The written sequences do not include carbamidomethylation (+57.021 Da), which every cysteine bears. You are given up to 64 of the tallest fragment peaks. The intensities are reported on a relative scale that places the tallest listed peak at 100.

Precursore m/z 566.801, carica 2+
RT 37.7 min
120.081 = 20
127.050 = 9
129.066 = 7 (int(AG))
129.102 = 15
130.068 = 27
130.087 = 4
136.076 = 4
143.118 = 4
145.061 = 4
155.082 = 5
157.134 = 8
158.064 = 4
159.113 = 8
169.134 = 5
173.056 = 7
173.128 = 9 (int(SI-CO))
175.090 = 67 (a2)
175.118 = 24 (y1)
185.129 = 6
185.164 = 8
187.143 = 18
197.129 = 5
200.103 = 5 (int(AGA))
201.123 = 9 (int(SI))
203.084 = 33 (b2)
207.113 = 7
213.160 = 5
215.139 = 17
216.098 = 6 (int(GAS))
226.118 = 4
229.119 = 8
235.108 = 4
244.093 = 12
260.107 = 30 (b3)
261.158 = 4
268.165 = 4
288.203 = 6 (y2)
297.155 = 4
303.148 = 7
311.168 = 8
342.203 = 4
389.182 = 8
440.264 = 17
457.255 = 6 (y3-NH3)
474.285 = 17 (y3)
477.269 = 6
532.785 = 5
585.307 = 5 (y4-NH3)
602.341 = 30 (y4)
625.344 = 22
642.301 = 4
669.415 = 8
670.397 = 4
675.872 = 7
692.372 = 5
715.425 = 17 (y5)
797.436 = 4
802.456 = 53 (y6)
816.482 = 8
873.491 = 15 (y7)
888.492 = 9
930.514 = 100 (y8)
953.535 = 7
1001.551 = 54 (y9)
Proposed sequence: MAGASIQWLR
Chance of being right: 0.99
Molecular formula: C50H81N15O13S
Share of listed intensity explained: 57%
Cleavages seen: 9 of 9
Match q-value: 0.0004
Source protein: Glycerol kinase (glpK, P0A6F4)
Protein's organism: Escherichia coli
Precursor neutral mass: 1131.587 Da

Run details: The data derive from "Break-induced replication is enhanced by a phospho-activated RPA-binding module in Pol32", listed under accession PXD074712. Organisms in this study: Escherichia coli and Saccharomyces cerevisiae. Conditions of this sample: material: recombinant Trx-Pol32 RBM (aa 248-264) fusion protein expressed in E. coli; treatment: in vitro kinase reaction with TAP-tagged Cdc7. Proteolysis: trypsin. Fragmentation was carried out by HCD, with Orbitrap Exploris 480 as the instrument.